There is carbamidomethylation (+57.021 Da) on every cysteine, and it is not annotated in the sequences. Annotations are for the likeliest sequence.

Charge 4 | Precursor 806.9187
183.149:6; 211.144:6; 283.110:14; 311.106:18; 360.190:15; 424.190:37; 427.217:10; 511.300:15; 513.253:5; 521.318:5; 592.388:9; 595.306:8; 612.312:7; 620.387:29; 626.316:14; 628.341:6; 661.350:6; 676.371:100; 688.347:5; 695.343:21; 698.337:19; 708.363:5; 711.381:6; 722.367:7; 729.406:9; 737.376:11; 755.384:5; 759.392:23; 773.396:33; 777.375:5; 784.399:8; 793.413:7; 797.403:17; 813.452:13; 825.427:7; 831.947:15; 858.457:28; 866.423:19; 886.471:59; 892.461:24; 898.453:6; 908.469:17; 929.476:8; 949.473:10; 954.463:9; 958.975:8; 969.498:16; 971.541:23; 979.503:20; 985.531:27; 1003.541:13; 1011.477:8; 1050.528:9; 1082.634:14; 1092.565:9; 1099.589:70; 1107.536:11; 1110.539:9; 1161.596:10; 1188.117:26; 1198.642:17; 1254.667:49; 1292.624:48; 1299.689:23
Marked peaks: 1099.589 -> y9+ | 886.471 -> y7+ | 424.190 -> b3+ | 773.396 -> y6+ | 985.531 -> y8+ | 1188.117 -> y21++ | 1299.689 -> y11+ | 311.106 -> b2+ | 1198.642 -> y10+ | 511.300 -> y4+ | 360.190 -> b3-CH4SO+ | 283.110 -> a2+ | 626.316 -> y5+ | 1161.596 -> b21-NH3++ | 427.217 -> int PLSE | 954.463 -> b17-H2O++ | 595.306 -> int PLSEPA
Putative peptide: M[Oxidation]YLPLSEPAPLKDDEPITVNVLFN[Deamidated]HVQK (prob. 80%)
Precursor neutral mass: 3223.646 Da

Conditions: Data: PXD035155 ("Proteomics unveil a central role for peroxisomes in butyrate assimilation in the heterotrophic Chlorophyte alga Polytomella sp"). Taxon: Polytomella sp. SAG 198.80. The sample: strain: SAG 198.80; material: cells; medium: HBP medium with butyrate (1 gC/L); time: exponential growth phase. The protease used was trypsin. For these measurements the instrument was Q Exactive HF.